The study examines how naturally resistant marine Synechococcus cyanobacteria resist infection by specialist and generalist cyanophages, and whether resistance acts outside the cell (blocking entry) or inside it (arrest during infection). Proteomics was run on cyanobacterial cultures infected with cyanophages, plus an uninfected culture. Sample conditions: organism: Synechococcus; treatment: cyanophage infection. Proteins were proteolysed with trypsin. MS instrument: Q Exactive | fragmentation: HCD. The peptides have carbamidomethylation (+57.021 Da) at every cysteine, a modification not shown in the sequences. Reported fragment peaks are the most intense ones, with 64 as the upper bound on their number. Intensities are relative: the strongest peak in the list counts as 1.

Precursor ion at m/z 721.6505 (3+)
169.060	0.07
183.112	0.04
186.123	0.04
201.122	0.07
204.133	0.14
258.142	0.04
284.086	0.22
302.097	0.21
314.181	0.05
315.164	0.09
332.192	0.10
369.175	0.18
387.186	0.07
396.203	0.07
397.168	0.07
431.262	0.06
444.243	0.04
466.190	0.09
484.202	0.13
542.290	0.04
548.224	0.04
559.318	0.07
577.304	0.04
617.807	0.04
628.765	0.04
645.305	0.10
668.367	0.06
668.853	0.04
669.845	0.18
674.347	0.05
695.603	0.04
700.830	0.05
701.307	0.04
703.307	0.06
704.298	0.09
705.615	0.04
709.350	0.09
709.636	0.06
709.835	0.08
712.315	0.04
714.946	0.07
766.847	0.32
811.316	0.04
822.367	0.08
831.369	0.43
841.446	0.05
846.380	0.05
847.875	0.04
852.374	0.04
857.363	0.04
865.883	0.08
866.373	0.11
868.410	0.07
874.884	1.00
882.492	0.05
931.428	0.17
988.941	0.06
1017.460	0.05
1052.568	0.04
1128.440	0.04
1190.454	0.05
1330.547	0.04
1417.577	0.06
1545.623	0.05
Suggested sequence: none found
Observed mass: 2161.930 Da